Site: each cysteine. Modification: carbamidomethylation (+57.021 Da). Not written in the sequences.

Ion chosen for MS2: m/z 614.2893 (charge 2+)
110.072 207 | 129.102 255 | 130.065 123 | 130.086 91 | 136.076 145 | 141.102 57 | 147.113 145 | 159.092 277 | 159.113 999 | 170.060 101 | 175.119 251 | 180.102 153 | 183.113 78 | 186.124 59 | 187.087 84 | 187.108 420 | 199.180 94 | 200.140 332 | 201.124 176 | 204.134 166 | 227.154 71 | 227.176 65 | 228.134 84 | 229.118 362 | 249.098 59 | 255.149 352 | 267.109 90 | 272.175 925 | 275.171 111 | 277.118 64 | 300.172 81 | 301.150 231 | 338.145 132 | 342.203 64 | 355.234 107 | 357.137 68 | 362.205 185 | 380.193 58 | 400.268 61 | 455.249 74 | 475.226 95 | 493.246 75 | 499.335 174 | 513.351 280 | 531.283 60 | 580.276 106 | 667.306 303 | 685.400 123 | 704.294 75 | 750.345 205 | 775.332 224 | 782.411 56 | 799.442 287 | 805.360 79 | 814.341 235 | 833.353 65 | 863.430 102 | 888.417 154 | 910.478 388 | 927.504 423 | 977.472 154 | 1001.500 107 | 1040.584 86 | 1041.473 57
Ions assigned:
147.113,y1+
204.134,y2+
275.171,y3+
362.205,y4+
493.246,y5+
580.276,y6+
667.306,y7+
814.341,y8+
1041.473,y10+
187.108,b2+
301.150,b3+
129.102,y1-H2O+
130.086,y1-NH3+
186.124,y2-H2O+
750.345,y8-CH4SO+
863.430,y9-CH4SO+
977.472,y10-CH4SO+
159.113,a2+
Best candidate: SVNLM(ox)SSMSAGK - 99%
Modified residues: oxidation on M5 | Molecular formula: C48H86N14O19S2 | Share of listed intensity explained: 34% | Bonds covered: 10 of 11 | Measured neutral mass: 1226.564 Da | Residues whose order the peaks leave open: S1-V2

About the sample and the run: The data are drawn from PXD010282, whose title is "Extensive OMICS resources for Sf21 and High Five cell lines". The study covers Spodoptera frugiperda and Trichoplusia ni. Sample conditions: strain: Sf21; material: cells; extract: tryptic peptides, high pH reversed-phase prefractionated; method: MaxQuant Andromeda peak list, HCD FTMS. The digesting enzyme was trypsin. Peaks come from MaxQuant's processed lists, in which most multiply charged fragments are given as 1+.